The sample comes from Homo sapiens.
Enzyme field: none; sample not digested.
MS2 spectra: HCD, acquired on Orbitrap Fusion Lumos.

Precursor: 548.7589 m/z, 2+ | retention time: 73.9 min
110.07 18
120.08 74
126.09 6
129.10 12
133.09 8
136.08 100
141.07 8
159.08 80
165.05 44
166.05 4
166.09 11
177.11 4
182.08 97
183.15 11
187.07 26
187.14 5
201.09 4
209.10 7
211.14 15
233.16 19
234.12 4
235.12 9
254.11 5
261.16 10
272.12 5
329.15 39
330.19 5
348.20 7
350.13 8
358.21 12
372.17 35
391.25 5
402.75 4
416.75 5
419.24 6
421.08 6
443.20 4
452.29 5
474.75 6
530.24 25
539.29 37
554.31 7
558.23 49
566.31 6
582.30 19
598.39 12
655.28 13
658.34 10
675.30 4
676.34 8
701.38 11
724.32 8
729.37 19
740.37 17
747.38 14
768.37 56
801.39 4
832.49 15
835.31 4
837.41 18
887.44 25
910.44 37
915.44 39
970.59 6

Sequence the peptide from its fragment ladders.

Precursor record: m/z 548.7589 | charge 2+ | neutral mass 1095.503 Da.

y ladder from the C-terminus, baseline water + proton = 19.018:
y1 182.08: +163.06 = Y
y2 329.15: +147.07 = F
y4 539.29: +210.14 = a mass that would fit L/I + P
y5 676.34: +137.05 = H
y6 747.38: +71.04 = A
y7 910.44: +163.06 = Y
Whole peptide (MH+) minus the last y ion: 186.07 = a mass that would fit W, or A + D, or E + G

b-ion ladder, read starting at the N-terminus, from a single proton (1.007):
b ion 187.07: +186.06 = a mass that would fit W, or A + D, or E + G
b ion 350.13: +163.06 = Y
b ion 558.23: +208.10 = a mass that would fit A + H
b ion 655.28: +97.05 = P
b ion 768.37: +113.09 = L/I
b ion 915.44: +147.07 = F
From the end of the b ladder to the whole peptide (MH+, less water): 163.06 = Y

The steps fix [gap 186.06]YAHPLFY, where a mass stands for residues that they leave open. I and L are not distinguished.

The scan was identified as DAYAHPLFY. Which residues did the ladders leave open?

186.06 Da is DA, whose residues add up to 186.064.
Whole peptide: calculated 1095.503 Da, measured 1095.503.

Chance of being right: 0.99
Fragment matches: 110.07 = immonium H; 120.08 = immonium F; 136.08 = immonium Y; 159.08 = a2; 182.08 = y1; 183.15 = int(PL-CO); 187.07 = b2; 209.10 = int(AH); 211.14 = int(PL); 233.16 = int(LF-CO); 235.12 = int(HP); 261.16 = int(LF); 329.15 = y2; 348.20 = int(HPL); 350.13 = b3; 358.21 = int(PLF); 372.17 = int(YAH); 419.24 = int(AHPL); 443.20 = int(AYAH); 530.24 = a5; 539.29 = y4; 558.23 = b5; 655.28 = b6; 676.34 = y5; 740.37 = a7; 747.38 = y6; 768.37 = b7; 887.44 = a8; 910.44 = y7; 915.44 = b8